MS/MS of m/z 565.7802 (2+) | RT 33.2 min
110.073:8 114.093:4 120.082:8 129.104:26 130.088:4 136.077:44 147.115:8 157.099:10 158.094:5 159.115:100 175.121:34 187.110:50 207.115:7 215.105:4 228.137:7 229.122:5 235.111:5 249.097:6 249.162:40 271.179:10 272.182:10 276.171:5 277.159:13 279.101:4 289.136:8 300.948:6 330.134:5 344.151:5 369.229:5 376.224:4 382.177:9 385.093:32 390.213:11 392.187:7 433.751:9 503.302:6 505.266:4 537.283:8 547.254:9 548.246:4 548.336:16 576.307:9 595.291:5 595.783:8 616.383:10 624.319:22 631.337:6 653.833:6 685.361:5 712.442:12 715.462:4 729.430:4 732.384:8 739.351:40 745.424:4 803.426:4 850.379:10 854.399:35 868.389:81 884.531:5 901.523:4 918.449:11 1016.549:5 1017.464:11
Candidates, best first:
- LYDYAEQTK: 0.99
Formula: C51H75N11O18; Precursor mass error: +14.8 ppm; Order taken from the database: Q7-T8
Assigned peaks: y1 = 147.115, y3 = 376.224, y4 = 505.266, y5 = 576.307, y7 = 854.399, y8 = 1017.464, b2 = 277.159, b3 = 392.187, y1-H2O = 129.104, y1-NH3 = 130.088, a2 = 249.162, Imm-Y = 136.077
Probable second peptide in the scan: DVDATTFAHR/2 at m/z 566.78, with y1 = 175.121, b2 = 215.105, b3 = 330.134, y5 = 631.337, y6 = 732.384, y7 = 803.426, y8 = 918.449

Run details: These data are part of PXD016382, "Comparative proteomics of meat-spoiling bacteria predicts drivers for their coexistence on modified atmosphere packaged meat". Recorded for this sample: material: bacterial cells; medium: meat simulation medium; time: exponential growth phase. The peptides result from digestion with trypsin. Instrument: Q Exactive HF-X; fragmentation: HCD.